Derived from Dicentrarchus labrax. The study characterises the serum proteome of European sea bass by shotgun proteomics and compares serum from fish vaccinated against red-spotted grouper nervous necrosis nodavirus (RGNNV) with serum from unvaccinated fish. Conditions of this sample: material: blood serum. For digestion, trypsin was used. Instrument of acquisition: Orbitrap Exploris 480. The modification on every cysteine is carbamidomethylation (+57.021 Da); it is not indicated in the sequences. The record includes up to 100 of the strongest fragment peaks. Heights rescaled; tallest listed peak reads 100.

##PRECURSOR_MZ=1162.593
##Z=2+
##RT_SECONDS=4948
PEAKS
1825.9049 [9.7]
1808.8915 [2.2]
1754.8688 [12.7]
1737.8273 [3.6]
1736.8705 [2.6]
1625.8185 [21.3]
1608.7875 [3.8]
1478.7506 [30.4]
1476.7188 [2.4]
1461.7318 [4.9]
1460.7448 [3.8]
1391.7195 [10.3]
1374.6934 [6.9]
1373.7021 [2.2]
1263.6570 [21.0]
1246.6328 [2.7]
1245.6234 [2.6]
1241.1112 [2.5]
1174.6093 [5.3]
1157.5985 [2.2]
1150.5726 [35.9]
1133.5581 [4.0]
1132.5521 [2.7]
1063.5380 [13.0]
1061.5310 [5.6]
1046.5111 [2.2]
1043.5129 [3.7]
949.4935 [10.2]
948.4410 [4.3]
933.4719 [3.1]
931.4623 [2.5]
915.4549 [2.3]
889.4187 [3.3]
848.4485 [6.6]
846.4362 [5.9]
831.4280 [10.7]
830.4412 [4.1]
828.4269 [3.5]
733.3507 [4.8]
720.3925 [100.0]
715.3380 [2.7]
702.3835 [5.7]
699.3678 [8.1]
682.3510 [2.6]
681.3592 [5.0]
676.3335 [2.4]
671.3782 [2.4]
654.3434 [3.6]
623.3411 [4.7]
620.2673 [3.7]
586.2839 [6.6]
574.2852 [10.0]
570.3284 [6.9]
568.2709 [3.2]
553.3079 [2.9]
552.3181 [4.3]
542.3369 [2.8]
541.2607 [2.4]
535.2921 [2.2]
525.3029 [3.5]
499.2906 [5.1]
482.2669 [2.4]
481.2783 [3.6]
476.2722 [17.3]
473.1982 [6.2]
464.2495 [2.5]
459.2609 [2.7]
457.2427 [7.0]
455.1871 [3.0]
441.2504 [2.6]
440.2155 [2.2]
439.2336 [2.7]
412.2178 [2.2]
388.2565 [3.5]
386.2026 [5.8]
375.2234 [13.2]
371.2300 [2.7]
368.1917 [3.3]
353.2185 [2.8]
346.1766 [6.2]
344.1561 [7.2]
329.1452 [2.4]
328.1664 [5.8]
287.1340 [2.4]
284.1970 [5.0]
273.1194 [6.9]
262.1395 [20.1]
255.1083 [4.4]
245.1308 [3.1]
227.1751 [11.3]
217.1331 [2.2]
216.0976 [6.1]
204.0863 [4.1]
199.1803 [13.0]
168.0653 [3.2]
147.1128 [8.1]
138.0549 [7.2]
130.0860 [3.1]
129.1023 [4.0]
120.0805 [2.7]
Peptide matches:
  LLGSQAEFSQLSNTQPFTIDK (prob. 0.99)
Mods: none
Chemical formula: C103H162N26O35
Share of listed intensity explained: 83%
Bonds covered: 19 of 20
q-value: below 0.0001
Source protein: Angiotensinogen (agt, A0A8C4E112)
Residues: 384-404
Organism: Dicentrarchus labrax
Measured neutral mass: 2323.171 Da
Fragment annotation:
- imm. F, 120.08
- y1-H2O, 129.10
- y1-NH3, 130.09
- y1, 147.11
- a2, 199.18
- int SQ, 216.10
- int PF-CO, 217.13
- b2, 227.18
- int PF, 245.13
- int GSQ-H2O, 255.11
- y2, 262.14
- int GSQ, 273.12
- b3, 284.20
- int SQA, 287.13
- int PFT-H2O, 328.17
- int QAE, 329.15
- int NTQ, 344.16
- int PFT, 346.18
- b4-H2O, 353.22
- b4, 371.23
- y3, 375.22
- int LGSQ, 386.20
- int PFTI, 459.26
- y4, 476.27
- b5-H2O, 481.28
- b5-NH3, 482.27
- b5, 499.29
- b6-H2O, 552.32
- b6, 570.33
- int PFTID, 574.29
- y5, 623.34
- b7-H2O, 681.36
- b7, 699.37
- y6-H2O, 702.38
- y6, 720.39
- b8-H2O, 828.43
- y7-H2O, 830.44
- y7-NH3, 831.43
- b8, 846.44
- y7, 848.45
- b9-H2O, 915.45
- b9, 933.47
- y8, 949.49
- b10-H2O, 1043.51
- y9-NH3, 1046.51
- b10, 1061.53
- y9, 1063.54
- y10-H2O, 1132.55
- y10-NH3, 1133.56
- y10, 1150.57
- b11, 1174.61
- y11-NH3, 1246.63
- y11, 1263.66
- y12-H2O, 1373.70
- y12-NH3, 1374.69
- y12, 1391.72
- y13-H2O, 1460.74
- y13-NH3, 1461.73
- b14, 1476.72
- y13, 1478.75
- y14-NH3, 1608.79
- y14, 1625.82
- y15-NH3, 1737.83
- y15, 1754.87
- y16, 1825.90